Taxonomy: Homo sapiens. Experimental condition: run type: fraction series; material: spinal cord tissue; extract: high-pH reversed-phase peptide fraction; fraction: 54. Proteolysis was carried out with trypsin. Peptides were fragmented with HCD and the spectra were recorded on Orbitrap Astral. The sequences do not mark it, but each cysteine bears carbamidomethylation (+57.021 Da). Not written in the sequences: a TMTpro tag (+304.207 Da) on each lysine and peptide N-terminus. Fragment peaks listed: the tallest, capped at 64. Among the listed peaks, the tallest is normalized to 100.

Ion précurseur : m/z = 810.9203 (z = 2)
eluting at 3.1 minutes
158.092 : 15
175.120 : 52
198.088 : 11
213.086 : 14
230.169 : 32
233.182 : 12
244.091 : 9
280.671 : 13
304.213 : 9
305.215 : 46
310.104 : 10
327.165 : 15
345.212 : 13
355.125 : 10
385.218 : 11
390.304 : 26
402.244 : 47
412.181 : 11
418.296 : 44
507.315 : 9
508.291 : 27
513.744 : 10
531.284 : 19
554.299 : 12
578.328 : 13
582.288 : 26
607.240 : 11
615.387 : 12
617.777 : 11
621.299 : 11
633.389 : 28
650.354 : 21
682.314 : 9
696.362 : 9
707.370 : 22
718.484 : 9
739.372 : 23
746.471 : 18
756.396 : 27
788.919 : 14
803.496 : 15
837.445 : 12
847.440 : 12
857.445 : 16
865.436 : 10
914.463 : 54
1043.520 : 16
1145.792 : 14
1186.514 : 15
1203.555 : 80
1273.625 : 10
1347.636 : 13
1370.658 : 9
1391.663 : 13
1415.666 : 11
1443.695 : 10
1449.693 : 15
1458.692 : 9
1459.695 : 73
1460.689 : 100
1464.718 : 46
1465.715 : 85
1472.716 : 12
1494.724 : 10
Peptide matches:
  LCEGTPQEGGLR [99%]
Modified residues: only the fixed ones | Precursor error: -0.1 ppm | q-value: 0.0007 | Source protein: Protein AHNAK2 (AHNAK2, Q8IVF2) | Location: 404-415 | Species: Homo sapiens | Observed mass: 1619.826 Da | Residues the ladder does not order: P6-Q7, G9-L11
Explained peaks:
158.092 : 15 y1-NH3
175.120 : 52 y1
198.088 : 11 n/a
213.086 : 14 n/a
230.169 : 32 n/a
233.182 : 12 n/a
244.091 : 9 internal EGG
280.671 : 13 n/a
304.213 : 9 n/a
305.215 : 46 intact tag
310.104 : 10 n/a
327.165 : 15 internal TPQ
345.212 : 13 n/a
355.125 : 10 n/a
385.218 : 11 y4-NH3
390.304 : 26 a1
402.244 : 47 y4
412.181 : 11 internal PQEG
418.296 : 44 b1
507.315 : 9 n/a
508.291 : 27 n/a
513.744 : 10 y10-NH3++
531.284 : 19 y5
554.299 : 12 n/a
578.328 : 13 b2
582.288 : 26 internal PQEGGL
607.240 : 11 n/a
615.387 : 12 n/a
617.777 : 11 n/a
621.299 : 11 n/a
633.389 : 28 n/a
650.354 : 21 n/a
682.314 : 9 n/a
696.362 : 9 n/a
707.370 : 22 b3
718.484 : 9 n/a
739.372 : 23 y7-NH3
746.471 : 18 n/a
756.396 : 27 y7
788.919 : 14 n/a
803.496 : 15 n/a
837.445 : 12 a5
847.440 : 12 b5-H2O
857.445 : 16 y8
865.436 : 10 b5
914.463 : 54 y9
1043.520 : 16 y10
1145.792 : 14 n/a
1186.514 : 15 y11-NH3
1203.555 : 80 y11
1273.625 : 10 n/a
1347.636 : 13 n/a
1370.658 : 9 n/a
1391.663 : 13 n/a
1415.666 : 11 n/a
1443.695 : 10 n/a
1449.693 : 15 n/a
1458.692 : 9 n/a
1459.695 : 73 n/a
1460.689 : 100 n/a
1464.718 : 46 n/a
1465.715 : 85 n/a
1472.716 : 12 n/a
1494.724 : 10 n/a